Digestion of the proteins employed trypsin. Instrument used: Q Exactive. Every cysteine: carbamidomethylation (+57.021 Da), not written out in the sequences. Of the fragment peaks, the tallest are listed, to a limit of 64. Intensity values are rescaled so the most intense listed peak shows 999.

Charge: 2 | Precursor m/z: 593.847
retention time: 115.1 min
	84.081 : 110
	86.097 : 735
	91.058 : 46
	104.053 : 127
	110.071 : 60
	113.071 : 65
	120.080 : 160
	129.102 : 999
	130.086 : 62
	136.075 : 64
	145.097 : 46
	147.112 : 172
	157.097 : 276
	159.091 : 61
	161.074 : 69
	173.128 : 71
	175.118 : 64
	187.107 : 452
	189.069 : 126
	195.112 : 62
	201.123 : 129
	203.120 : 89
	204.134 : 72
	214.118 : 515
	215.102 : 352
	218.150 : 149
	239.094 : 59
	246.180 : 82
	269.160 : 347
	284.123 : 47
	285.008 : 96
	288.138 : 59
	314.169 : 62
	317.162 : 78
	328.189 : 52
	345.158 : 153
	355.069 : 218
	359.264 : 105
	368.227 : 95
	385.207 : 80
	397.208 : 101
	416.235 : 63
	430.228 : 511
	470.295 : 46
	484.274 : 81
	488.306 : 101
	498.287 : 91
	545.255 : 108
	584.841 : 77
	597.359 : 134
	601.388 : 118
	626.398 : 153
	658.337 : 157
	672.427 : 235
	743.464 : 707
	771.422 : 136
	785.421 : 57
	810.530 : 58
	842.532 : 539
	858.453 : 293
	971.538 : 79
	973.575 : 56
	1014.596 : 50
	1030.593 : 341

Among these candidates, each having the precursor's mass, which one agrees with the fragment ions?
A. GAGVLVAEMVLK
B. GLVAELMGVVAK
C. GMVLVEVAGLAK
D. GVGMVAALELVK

D, i.e. GVGMVAALELVK. b and y ions matched to peaks: 2 for A, 3 for B, 4 for C and 13 for D.

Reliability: 99%
Peaks accounted for:
imm(K-17): 84.081
imm(L/I): 86.097
imm(M): 104.053
a2: 129.102
y1-17: 130.086
y1: 147.112
b2: 157.097
GM-28 internal: 161.074
GM internal: 189.069
b3: 214.118
y2: 246.180
VGM internal: 288.138
ALE internal: 314.169
a4: 317.162
b4: 345.158
y3: 359.264
AALE internal: 385.207
y4-18: 470.295
y4: 488.306
precursor-18^2+: 584.841
y5: 601.388
y6: 672.427
y7: 743.464
y8: 842.532
y9: 973.575
y10: 1030.593
Probably mixed in: DVISLLDPDAK (2+, m/z 593.32): b2 215.102, y2 218.150, y4 430.228, y5 545.255, y6 658.337, y7 771.422, y8 858.453, y9 971.538